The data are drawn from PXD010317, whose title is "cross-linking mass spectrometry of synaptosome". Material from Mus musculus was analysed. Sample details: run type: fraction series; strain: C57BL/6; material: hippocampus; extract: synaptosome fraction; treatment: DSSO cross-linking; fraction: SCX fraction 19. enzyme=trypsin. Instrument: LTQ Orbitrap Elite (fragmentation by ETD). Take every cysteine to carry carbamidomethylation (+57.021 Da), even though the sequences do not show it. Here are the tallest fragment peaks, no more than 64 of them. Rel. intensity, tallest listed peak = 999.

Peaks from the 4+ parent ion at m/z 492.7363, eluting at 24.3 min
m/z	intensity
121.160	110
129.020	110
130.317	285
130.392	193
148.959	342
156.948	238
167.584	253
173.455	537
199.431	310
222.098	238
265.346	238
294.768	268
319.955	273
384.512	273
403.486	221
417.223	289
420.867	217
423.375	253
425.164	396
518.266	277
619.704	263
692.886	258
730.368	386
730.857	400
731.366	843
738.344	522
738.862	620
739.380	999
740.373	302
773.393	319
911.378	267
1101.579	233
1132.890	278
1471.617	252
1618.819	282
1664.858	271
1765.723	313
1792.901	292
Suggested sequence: ENRTSTPVRSPGGSTM(ox)M(ox)K (55%)
Identified fragments:
- 417.223: c3
- 425.164: z3
- 518.266: c4
- 911.378: z9